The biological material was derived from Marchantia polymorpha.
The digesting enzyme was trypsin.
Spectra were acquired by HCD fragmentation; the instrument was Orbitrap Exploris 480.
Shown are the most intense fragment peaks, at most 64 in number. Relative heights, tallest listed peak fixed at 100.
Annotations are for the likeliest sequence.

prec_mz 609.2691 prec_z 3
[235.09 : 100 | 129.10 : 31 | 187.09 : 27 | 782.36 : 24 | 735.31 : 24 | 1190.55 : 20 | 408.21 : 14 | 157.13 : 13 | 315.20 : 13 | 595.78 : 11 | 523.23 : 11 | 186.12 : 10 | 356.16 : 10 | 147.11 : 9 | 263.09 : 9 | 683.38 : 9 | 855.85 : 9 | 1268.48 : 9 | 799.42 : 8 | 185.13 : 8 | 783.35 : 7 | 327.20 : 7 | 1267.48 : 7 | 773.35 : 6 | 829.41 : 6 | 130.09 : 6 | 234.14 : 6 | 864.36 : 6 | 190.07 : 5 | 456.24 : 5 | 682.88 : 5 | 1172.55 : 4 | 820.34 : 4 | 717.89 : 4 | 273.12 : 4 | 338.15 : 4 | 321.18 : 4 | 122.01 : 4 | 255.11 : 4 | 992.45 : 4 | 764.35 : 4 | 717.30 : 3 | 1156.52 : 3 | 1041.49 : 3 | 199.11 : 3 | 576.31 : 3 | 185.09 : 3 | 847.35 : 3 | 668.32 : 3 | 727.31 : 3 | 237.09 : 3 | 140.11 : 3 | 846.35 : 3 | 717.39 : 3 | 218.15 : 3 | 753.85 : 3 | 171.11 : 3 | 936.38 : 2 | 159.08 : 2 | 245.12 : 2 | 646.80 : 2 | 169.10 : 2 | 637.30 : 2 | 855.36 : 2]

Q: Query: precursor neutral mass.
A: By the relation M = (m/z − 1.00728) × 3, M is 1824.785 Da.

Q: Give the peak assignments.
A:
  147.11 y1
  234.14 y2
  321.18 y3
  408.21 y4
  523.23 y5
  735.31 y7
  864.36 y8
  992.45 y9
  1190.55 y11
  595.78 y11++
  753.85 y15++
  782.36 y16++
  263.09 b2
  129.10 y1-H2O
  130.09 y1-NH3
  717.30 y7-H2O
  846.35 y8-H2O
  1172.55 y11-H2O
  637.30 y12-H2O++
  773.35 y16-H2O++
  122.01 a1
  235.09 a2
  159.08 internal-GT
  171.11 internal-IG
  199.11 internal-TP
  273.12 internal-GGGT
  327.20 internal-PTK
  456.24 internal-PTKE
  668.32 internal-PTKEPD
  847.35 y8-H2O isotope

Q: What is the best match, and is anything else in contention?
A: C[+45.9877]IGGGTTPTKEPDN[+0.9840]SSSK (almost certain)

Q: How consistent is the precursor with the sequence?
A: Error -0.8 ppm vs. calculated m/z 609.2696.